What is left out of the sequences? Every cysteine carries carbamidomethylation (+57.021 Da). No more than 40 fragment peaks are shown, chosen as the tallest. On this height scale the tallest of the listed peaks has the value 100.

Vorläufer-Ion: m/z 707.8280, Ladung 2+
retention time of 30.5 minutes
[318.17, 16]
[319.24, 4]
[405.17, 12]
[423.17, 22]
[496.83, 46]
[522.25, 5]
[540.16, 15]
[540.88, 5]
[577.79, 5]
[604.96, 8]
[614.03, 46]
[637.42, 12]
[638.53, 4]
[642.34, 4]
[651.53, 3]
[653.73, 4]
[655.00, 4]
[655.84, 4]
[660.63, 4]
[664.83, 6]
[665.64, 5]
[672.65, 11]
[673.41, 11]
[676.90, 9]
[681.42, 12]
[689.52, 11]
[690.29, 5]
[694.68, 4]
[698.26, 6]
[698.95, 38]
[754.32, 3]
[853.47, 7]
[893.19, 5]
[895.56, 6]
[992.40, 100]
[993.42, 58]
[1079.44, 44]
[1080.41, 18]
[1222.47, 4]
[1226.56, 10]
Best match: TSFSPEEDSFLR (confident)
Calculated mass: 1413.6412 Da
Precursor error: +0.2 ppm
Matched intensity: 79%
Protein match: Uncharacterized protein (B2M23_19710, A0AAC9QXN9)
Explained peaks:
* 992.40 = y(8)
* 993.42 = y(8) M+1
* 614.03 = y(10) 2+
* 496.83 = y(8) 2+
* 1079.44 = y(9)
* 698.95 = p-H2O 2+
* 423.17 = b(4)
* 1080.41 = y(9) M+1
* 318.17 = b(3)-H2O
* 540.16 = y(9) 2+
* 405.17 = b(4)-H2O
* 637.42 = y(5)
* 1226.56 = y(10)
* 604.96 = y(10)-H2O 2+
* 895.56 = y(7)
* 522.25 = y(4)
* 893.19 = b(8)
* 1222.47 = b(11)-H2O
* 638.53 = y(5) M+1

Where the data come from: The sample material stems from Eubacterium limosum. Sample details: strain: ATCC 8486; genome: CP019962.1; material: cells; treatment: gamma-butyrobetaine as growth substrate; dose: 50 mM; medium: defined anaerobic low salt medium. Protease for the digest: trypsin. Mass spectrometer: Orbitrap Fusion. Fragment m/z values are accurate only to about 0.5.